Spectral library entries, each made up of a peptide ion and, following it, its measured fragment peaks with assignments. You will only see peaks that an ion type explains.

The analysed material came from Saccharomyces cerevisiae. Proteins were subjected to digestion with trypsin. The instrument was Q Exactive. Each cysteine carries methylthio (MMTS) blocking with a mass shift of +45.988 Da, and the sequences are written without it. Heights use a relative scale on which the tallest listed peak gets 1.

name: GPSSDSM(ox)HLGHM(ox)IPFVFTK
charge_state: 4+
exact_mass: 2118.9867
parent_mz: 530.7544
mass_to_charge: [851.500,738.418,641.361,494.296,491.264,395.229,369.713,344.196,248.160,242.114,155.081,147.113]
relInt: [0.07,1.00,0.08,0.17,0.07,0.23,0.18,0.28,0.25,0.07,0.27,0.40]
assignment: ["y(7)","y(6)","y(5)","y(4)","y(8)-NH3²⁺","y(3)","y(6)²⁺","int(PFV)","y(2)","b(3)","b(2)","y(1)"]
Posterior probability: 0.99

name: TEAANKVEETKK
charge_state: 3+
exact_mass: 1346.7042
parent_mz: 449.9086
mass_to_charge: [975.544,861.504,733.411,634.338,623.835,615.325,614.836,559.315,550.810,550.308,523.797,505.300,488.279,376.256,275.208,257.124,243.145,231.098,230.149,213.087,203.103,147.113,143.082,130.087,129.103,115.087,102.055]
relInt: [0.03,0.12,0.28,0.20,0.10,0.04,0.03,0.54,0.04,0.04,0.10,0.04,0.08,0.08,0.03,0.04,0.05,0.51,0.04,0.05,1.00,0.25,0.10,0.17,0.69,0.10,0.14]
assignment: ["y(8)","y(7)","y(6)","y(5)","y(11)²⁺","y(11)-NH3²⁺","y(11)-H2O²⁺","y(10)²⁺","y(10)-H2O²⁺ 13C","y(10)-H2O²⁺","y(9)²⁺","y(4)","y(8)²⁺","y(3)","y(2)","int(AAN)","int(NK)","b(2)","int(TK)","b(2)-H2O","a(2)","y(1)","int(AA)","y(1)-NH3","y(1)-H2O","int(AA-CO)","imm E"]
Posterior probability: 0.99

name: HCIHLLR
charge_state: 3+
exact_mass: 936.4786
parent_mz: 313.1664
mass_to_charge: [538.344,537.205,509.210,401.286,400.146,382.136,288.202,287.063,271.177,269.676,269.106,251.149,223.155,175.119,110.071,86.097]
relInt: [0.06,0.02,0.02,0.32,0.12,0.09,0.25,0.17,0.03,0.07,0.02,0.02,0.02,0.24,1.00,0.48]
assignment: ["y(4)","b(4)","a(4)","y(3)","b(3)","b(3)-H2O","y(2)","b(2)","y(2)-NH3","y(4)²⁺","b(4)²⁺","int(IH)","int(IH-CO)","y(1)","imm H","imm L/I"]
Posterior probability: 0.99

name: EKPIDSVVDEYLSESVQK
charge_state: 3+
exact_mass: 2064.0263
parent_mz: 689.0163
mass_to_charge: [1275.600,1197.556,1112.549,1094.523,1082.531,983.497,965.490,953.493,868.475,790.429,769.405,751.397,677.345,670.339,660.319,652.321,611.342,590.313,583.312,512.271,461.270,413.203,408.139,374.239,344.145,326.170,275.171,258.144,257.160,245.076,240.133,217.082,215.102,211.143,201.123,187.107,183.149,159.112,147.112]
relInt: [0.10,0.18,0.19,0.08,0.07,0.12,0.07,0.21,0.05,0.50,0.16,0.13,1.00,0.05,0.05,0.04,0.09,0.20,0.05,0.07,0.23,0.05,0.06,0.07,0.04,0.18,0.15,0.22,0.09,0.17,0.26,0.10,0.09,0.08,0.04,0.05,0.13,0.04,0.10]
assignment: ["b(11)","y(10)","b(10)","b(10)-H2O","y(9)","b(9)","b(9)-H2O","y(8)","b(8)","y(7)","b(7)","b(7)-H2O","y(6)","b(6)","y(6)-NH3","b(6)-H2O","int(PIDSVV)","y(5)","b(5)","int(PIDSV)","y(4)","int(PIDS)","int(DEY)","y(3)","int(VDE)","int(PID)","y(2)","b(2)","y(2)-H2O","int(DE)","b(2)-H2O","int(SE)","int(VD)","int(PI)","int(LS)","int(SV)","int(PI-CO)","int(SV-CO)","y(1)"]
Posterior probability: 0.99